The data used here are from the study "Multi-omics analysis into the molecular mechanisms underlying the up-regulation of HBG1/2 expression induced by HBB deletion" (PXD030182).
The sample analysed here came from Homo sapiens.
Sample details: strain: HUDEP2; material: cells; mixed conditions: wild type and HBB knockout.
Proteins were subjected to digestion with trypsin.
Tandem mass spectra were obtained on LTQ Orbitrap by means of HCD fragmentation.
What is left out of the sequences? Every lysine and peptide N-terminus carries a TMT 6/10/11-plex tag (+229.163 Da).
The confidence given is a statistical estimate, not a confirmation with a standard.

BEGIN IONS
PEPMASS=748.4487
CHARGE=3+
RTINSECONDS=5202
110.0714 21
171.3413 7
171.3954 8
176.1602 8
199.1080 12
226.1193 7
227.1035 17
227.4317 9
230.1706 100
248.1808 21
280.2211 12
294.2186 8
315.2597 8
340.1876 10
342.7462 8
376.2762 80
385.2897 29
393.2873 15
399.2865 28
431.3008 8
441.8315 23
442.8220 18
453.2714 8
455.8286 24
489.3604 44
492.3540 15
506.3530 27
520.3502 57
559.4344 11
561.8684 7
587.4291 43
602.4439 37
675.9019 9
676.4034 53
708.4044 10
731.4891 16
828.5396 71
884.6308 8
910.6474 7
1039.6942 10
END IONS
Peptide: KPLLEM[Oxidation]NDPELLK - firm
Formula: C93[13C]12H178N19[15N]3O28S | Calculated monoisotopic mass: 2242.3215 Da | Matched intensity: 66% | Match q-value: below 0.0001 | From protein: Ribosome-releasing factor 2, mitochondrial (GFM2, Q969S9) | Organism: Homo sapiens | Neutral mass: 2242.324 Da
Fragment ions: [(376.2762, "y1"), (489.3604, "y2"), (602.4439, "y3"), (731.4891, "y4"), (828.5396, "y5"), (587.4291, "b1"), (294.2186, "b1++"), (342.7462, "b2++"), (399.2865, "b3++"), (910.6474, "b4"), (455.8286, "b4++"), (1039.6942, "b5"), (520.3502, "b5++"), (708.4044, "b8++"), (559.4344, "a1"), (199.1080, "int PE-CO"), (227.1035, "int PE"), (340.1876, "int PEL"), (453.2714, "int PLLE"), (230.1706, "cleaved tag")]